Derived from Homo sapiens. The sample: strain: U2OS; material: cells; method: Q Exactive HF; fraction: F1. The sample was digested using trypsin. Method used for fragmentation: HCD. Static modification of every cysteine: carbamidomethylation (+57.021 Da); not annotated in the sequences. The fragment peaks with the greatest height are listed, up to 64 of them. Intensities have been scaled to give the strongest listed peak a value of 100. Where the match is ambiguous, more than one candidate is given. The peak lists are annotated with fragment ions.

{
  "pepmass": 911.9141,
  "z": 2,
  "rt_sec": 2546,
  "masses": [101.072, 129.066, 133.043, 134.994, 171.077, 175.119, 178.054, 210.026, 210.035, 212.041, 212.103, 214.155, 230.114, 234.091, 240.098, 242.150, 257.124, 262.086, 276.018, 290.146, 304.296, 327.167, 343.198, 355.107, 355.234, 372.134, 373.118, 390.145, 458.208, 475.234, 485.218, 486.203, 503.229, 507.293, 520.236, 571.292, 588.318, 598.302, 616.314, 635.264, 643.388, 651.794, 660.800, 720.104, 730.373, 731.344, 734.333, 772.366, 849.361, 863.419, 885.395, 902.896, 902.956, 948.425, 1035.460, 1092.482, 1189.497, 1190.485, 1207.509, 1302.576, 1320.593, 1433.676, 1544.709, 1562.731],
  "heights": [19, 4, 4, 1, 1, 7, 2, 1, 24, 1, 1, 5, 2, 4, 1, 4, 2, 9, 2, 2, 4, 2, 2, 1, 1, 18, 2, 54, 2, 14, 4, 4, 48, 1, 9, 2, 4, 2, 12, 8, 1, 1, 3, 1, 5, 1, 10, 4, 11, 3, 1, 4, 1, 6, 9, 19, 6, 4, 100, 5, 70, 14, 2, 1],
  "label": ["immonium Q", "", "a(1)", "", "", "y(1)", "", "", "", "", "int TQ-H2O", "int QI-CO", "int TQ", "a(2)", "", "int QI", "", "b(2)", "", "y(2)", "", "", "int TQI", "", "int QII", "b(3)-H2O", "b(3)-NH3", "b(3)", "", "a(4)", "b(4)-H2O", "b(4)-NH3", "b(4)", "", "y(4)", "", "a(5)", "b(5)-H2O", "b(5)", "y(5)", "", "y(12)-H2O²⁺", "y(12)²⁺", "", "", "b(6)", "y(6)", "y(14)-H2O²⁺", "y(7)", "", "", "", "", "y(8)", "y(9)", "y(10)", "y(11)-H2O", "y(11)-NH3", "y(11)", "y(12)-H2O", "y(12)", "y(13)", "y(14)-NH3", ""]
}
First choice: CTQIIN[Deamidated]GSVDVDTEDR [confident, 99%]
Molecular formula: C72H119N21O32S
Calculated mass: 1821.8051 Da
Precursor error: +4.7 ppm
Bonds covered: 13 of 15
From protein: ARL14 effector protein (ARL14EP, Q8N8R7)
Protein positions: 119-134
Taxon: Homo sapiens
Observed mass: 1821.814 Da
Stretches of unproven order: C1-T2, T13-E14